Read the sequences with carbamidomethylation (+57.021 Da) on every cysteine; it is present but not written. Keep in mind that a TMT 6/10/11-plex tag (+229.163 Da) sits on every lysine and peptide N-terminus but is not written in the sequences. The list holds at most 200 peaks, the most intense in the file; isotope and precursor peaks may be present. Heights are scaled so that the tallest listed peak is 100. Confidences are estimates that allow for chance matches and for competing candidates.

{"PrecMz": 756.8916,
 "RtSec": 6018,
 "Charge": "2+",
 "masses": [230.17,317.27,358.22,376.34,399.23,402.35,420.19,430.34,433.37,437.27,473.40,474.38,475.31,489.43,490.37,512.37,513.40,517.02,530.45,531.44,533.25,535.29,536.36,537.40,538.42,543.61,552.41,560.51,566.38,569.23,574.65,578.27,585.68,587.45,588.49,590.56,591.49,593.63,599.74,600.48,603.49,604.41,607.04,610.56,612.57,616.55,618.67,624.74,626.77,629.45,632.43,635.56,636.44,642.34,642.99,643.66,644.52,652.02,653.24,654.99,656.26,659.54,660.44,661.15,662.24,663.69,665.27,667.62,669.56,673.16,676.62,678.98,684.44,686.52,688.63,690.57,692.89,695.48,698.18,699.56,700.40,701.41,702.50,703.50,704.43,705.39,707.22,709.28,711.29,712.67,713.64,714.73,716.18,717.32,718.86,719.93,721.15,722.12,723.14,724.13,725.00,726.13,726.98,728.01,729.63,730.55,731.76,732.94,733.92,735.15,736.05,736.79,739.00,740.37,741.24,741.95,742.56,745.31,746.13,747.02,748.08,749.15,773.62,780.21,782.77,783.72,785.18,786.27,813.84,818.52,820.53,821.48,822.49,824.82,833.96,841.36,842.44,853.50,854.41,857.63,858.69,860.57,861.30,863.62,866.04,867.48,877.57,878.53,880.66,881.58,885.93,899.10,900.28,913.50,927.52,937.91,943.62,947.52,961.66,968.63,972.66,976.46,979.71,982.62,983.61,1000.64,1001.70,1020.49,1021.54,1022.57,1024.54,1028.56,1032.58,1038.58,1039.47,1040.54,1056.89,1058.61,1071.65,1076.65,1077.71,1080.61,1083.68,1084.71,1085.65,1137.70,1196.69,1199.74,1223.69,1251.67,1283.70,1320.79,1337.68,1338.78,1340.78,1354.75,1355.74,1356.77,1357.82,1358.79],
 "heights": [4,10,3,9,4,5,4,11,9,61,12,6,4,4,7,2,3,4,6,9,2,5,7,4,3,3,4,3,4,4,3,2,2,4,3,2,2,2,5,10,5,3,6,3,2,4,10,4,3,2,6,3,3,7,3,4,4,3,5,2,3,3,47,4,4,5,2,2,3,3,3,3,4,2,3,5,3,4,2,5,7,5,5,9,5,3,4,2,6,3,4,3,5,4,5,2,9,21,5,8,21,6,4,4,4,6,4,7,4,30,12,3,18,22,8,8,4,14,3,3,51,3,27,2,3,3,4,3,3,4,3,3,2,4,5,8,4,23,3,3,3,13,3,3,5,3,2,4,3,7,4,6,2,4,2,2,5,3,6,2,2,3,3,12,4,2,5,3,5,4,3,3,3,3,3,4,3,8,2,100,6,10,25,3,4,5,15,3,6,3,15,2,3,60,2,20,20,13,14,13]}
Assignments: 437.27 -> y3 +FDR | 552.41 -> y4 +D | 740.37 -> y6 +ST | 853.50 -> y7 +I | 982.62 -> y8 +E | 1083.68 -> y9 +T | 1196.69 -> y10 +L | 317.27 -> b1 +S | 430.34 -> b2 +L | 531.44 -> b3 +T | 660.44 -> b4 +E | 773.62 -> b5 +I | 860.57 -> b6 +S | 961.66 -> b7 +T | 1076.65 -> b8 +D | 1223.69 -> b9 +F | 1338.78 -> b10 +D | 513.40 -> b3-H2O | 943.62 -> b7-H2O | 1058.61 -> b8-H2O | 1320.79 -> b10-H2O | 402.35 -> a2 | 632.43 -> a4 | 748.08 -> prec-H2O^2 | 741.24 -> y6+i | 854.41 -> y7+i | 983.61 -> y8+i | 1077.71 -> b8+i | 1084.71 -> y9+i
Candidate: SLTEISTDFDR (99%)
Mods: only the fixed ones
Error: +1.1 ppm
Backbone bonds with an ion: 10 of 10
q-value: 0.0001
Protein match: Ubiquitin carboxyl-terminal hydrolase CYLD (CYLD, Q9NQC7)
Organism: Homo sapiens

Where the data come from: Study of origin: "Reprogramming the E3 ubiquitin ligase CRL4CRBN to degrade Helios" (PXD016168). The biological source of the sample is Homo sapiens. Conditions of this sample: run type: fraction series; strain: Jurkat; material: cells; health: T-cell acute lymphoblastic leukemia cell line; time: 4 hours; tmt channels: vehicle (DMSO) x3, ALV1 1 µM, ALV2 1 µM; fraction: 17. The digesting enzyme was trypsin. Fragmentation: CID; instrument: Orbitrap Fusion Lumos. Fragment masses are of low resolution, good to about 0.5 m/z.